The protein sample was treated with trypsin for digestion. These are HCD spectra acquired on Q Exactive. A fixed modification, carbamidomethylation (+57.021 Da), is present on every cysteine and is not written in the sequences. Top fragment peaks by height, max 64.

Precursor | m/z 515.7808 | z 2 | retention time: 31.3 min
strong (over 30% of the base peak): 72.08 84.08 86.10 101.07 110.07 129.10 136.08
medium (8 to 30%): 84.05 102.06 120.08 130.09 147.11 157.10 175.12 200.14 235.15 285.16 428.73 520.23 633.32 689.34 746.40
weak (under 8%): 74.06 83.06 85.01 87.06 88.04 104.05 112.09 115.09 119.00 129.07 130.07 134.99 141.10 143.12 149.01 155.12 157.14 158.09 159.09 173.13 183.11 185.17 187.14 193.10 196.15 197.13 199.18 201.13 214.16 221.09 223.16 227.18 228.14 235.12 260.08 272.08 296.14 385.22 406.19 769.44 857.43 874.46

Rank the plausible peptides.
GVQIINCAR (99%)

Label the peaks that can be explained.
immonium V at 72.08, immonium Q-NH3 at 84.05, immonium L/I at 86.10, immonium N at 87.06, immonium Q at 101.07, immonium R-NH3 at 112.09, a2 at 129.10, b2 at 157.10, y1-NH3 at 158.09, y1 at 175.12, internal II-CO at 199.18, internal VQ-CO at 200.14, internal II at 227.18, internal VQ at 228.14, b3 at 285.16, y3 at 406.19, y4 at 520.23, y5 at 633.32, y6 at 746.40, y7-NH3 at 857.43, y7 at 874.46

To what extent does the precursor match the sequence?
From the calculated m/z, 515.7768, an error of +7.9 ppm follows.

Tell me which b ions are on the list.
b2 and b3.

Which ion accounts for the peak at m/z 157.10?
m/z 157.10 represents b2, namely the first 2 residues (GV), charge 1+.